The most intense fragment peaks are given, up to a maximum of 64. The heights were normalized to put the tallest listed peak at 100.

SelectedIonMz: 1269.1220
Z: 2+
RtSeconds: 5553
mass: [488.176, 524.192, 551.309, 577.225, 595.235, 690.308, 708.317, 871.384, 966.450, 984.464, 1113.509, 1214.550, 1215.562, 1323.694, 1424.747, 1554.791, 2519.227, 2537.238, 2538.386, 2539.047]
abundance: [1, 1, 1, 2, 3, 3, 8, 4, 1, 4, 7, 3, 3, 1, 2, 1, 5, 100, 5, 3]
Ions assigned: 551.309 is y5; 1323.694 is y12; 1424.747 is y13 +T; 524.192 is b5; 595.235 is b6 +A; 708.317 is b7 +I; 871.384 is b8 +Y; 984.464 is b9 +L; 1113.509 is b10 +E; 1214.550 is b11 +T; 577.225 is b6-H2O; 690.308 is b7-H2O; 966.450 is b9-H2O; 2537.238 is p; 1215.562 is b11 13C
Sequence: TDGSYAIYLETPSSTWLTAYVAK 90%
Modified residues: none
Elemental formula: C117H173N25O38
Share of listed intensity explained: 91%
Bond coverage: 8 of 22
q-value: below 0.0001
Order taken from the database: T1-Y5, P12-T18, A19-K23

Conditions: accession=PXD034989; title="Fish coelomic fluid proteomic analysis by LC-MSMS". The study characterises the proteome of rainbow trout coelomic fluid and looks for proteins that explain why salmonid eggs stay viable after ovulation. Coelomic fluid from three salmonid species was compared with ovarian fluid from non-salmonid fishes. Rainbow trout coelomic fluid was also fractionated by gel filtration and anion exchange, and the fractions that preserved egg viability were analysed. The peptides come from proteins digested with trypsin. Which instrument? timsTOF Pro.